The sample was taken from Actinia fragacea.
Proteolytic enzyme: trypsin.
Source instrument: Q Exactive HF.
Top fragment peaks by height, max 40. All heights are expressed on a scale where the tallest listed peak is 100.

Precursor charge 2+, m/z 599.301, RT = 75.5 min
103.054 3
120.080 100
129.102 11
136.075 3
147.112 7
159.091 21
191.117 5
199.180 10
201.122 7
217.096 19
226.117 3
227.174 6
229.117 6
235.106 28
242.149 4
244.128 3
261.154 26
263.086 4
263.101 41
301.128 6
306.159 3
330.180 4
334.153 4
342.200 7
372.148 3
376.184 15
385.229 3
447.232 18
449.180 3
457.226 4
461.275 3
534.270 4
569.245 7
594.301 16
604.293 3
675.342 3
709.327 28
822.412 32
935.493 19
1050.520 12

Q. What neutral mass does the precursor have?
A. 1196.587 Da, the result of (m/z minus 1.00728) times 2.

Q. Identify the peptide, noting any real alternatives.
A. FDILDFWNK [99%]

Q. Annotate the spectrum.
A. {"y1": 147.112, "y2": 261.154, "y3": 447.232, "y4": 594.301, "y5": 709.327, "y6": 822.412, "y7": 935.493, "y8": 1050.520, "b2": 263.101, "b3": 376.184, "b5": 604.293, "y1-H2O": 129.102, "y2-NH3": 244.128, "a2": 235.106, "internal IL-CO": 199.180, "internal DI-CO": 201.122, "internal IL": 227.174, "internal DI": 229.117, "internal WN": 301.128, "internal FW-CO": 306.159, "internal FW": 334.153, "internal DIL": 342.200, "internal DFW": 449.180, "internal DILD": 457.226, "immonium F": 120.080, "immonium W": 159.091}

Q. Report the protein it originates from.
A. Uncharacterized protein LOC116307851 (LOC116307851, A0A6P8J899, Actinia tenebrosa), residues 344 to 352.